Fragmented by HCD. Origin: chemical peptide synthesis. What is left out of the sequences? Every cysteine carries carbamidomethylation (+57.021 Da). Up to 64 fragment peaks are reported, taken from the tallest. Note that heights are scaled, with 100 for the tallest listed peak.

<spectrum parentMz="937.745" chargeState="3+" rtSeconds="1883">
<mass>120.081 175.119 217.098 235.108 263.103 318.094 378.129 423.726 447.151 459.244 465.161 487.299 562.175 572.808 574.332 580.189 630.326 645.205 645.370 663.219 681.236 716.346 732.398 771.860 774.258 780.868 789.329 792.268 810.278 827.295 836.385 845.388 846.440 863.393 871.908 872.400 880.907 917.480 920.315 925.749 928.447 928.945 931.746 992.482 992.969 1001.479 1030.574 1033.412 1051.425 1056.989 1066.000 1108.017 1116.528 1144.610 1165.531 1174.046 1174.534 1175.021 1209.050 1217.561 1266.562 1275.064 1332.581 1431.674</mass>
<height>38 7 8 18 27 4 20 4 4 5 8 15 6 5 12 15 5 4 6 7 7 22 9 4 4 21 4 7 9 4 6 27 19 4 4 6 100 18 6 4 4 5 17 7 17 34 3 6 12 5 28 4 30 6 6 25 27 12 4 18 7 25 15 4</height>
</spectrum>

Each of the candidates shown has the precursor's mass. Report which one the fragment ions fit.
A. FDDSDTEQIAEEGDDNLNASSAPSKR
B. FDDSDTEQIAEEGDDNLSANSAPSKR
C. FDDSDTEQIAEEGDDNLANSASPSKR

The answer is C, FDDSDTEQIAEEGDDNLANSASPSKR.

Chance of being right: 99%
Assigned peaks:
y17²⁺ 880.907
Imm-F 120.081
y19²⁺ 1001.479
y21²⁺ 1116.528
y20²⁺ 1066.000
b2 263.103
y16²⁺ 845.388
y24²⁺ 1275.064
y22²⁺ 1174.046
y14²⁺ 716.346
y15²⁺ 780.868
b3 378.129
y8 846.440
y9 917.480
y23²⁺ 1217.561
a2 235.108
y19-NH3²⁺ 992.969
parent-H2O³⁺ 931.746
b5 580.189
y25²⁺ 1332.581
y4 487.299
y5 574.332
b9 1051.425
b7 810.278
y7 732.398
b4 465.161
b6 681.236
b7-H2O 792.268
y24-NH3²⁺ 1266.562
y1 175.119
y19-H2O²⁺ 992.482
y17-NH3²⁺ 872.400
b5-H2O 562.175
y16-H2O²⁺ 836.385
y22-NH3²⁺ 1165.531
y6 645.370
b9-H2O 1033.412
y11 1144.610
y9²⁺ 459.244
y18-H2O²⁺+i 928.945
y12²⁺ 630.326
y20-H2O²⁺ 1056.989
y11²⁺ 572.808
b4-H2O 447.151
y15-H2O²⁺ 771.860
y17-H2O²⁺ 871.908
y23-NH3²⁺ 1209.050
y14 1431.674
int(DDS) 318.094
y21-NH3²⁺ 1108.017
y18-H2O²⁺ 928.447
y8²⁺ 423.726
y10 1030.574